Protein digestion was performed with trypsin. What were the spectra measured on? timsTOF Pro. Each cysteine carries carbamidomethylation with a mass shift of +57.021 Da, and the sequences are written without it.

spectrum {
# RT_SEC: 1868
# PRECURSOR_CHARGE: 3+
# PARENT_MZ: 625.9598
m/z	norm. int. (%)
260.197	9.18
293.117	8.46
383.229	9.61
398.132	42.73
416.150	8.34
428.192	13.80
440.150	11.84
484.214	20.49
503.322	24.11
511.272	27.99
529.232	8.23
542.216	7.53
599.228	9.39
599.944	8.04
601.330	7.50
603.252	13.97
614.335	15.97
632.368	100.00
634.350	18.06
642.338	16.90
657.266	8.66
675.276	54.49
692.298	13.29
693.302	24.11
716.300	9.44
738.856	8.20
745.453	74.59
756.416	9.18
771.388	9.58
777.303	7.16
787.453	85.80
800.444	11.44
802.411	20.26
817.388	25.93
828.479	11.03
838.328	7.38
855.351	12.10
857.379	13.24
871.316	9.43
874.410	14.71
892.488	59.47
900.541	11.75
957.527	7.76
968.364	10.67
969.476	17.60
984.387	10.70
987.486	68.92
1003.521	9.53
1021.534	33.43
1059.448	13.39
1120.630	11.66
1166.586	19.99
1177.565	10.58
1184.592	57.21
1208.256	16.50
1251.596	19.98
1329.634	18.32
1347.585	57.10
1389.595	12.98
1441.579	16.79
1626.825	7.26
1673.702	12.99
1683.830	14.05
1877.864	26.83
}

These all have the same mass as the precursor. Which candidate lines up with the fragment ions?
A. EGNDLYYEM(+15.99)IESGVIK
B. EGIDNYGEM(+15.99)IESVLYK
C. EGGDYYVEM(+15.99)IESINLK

Option A. The b and y ions that match come to 12 for A, 3 for B and 1 for C.

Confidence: 99%
Annotation: y6+ 632.368; y7+ 745.453; y8+ 892.488; y10+ 1184.592; b6-NH3+ 675.276; b4-H2O+ 398.132; y9+ 1021.534; y9++ 511.272; y5+ 503.322; y10-H2O+ 1166.586; y11-H2O+ 1329.634; b6+ 692.298; b7+ 855.351; internal YEM(+15.99) 440.150; b8+ 984.387; y9-H2O+ 1003.521; y2+ 260.197; b4+ 416.150; b5+ 529.232; b7-NH3+ 838.328